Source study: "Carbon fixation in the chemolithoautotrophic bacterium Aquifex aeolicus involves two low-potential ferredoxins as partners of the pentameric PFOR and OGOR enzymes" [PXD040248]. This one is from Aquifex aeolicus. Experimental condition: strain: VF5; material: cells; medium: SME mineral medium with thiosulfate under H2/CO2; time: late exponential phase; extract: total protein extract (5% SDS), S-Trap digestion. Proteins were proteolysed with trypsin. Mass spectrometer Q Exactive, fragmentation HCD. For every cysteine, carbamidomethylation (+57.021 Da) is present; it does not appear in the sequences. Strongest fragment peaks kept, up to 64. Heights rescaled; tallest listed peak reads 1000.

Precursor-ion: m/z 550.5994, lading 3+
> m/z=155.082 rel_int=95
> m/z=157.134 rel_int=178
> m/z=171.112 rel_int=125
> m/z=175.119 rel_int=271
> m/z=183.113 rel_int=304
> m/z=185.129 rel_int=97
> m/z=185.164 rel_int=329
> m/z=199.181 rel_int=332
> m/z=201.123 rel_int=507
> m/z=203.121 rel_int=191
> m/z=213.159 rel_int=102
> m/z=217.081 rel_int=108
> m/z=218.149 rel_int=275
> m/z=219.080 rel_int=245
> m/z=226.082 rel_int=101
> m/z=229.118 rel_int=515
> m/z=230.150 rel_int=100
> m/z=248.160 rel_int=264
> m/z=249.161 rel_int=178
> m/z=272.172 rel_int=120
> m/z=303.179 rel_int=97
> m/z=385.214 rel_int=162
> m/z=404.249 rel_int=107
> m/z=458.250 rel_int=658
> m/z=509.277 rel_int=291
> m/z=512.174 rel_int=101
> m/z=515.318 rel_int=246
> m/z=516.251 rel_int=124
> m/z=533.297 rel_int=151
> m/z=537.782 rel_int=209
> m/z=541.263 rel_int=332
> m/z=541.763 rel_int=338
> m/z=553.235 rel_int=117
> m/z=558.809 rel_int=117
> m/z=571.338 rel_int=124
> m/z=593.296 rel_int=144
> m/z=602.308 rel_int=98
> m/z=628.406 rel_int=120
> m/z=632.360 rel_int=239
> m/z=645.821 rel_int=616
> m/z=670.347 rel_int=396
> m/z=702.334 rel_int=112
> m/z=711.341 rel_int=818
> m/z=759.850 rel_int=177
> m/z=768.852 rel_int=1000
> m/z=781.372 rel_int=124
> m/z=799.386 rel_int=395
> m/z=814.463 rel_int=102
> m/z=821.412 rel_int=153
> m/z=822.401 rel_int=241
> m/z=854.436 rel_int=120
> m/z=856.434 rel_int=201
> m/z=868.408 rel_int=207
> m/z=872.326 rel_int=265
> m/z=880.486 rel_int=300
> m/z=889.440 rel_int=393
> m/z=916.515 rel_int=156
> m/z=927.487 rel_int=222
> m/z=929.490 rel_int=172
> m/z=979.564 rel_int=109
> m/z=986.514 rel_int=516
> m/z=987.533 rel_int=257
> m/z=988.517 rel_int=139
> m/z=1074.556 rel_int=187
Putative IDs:
1. LDMSEFKEEHSVAK (near certain)
Mods: none
Molecular formula: C71H112N18O25S
Monoisotopic mass: 1648.7767 Da
Precursor error: -0.2 ppm
Matched intensity: 37%
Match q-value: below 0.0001
Stretches of unproven order: E9-H10, S11-V12, A13-K14
Marked peaks: {"218.149": "y2", "404.249": "y4", "670.347": "y6", "799.386": "y7", "927.487": "y8", "1074.556": "y9", "537.782": "y9^2", "602.308": "y10^2", "645.821": "y11^2", "711.341": "y12^2", "768.852": "y13^2", "229.118": "b2", "593.296": "y10-H2O^2", "702.334": "y12-H2O^2", "759.850": "y13-H2O^2", "201.123": "a2"}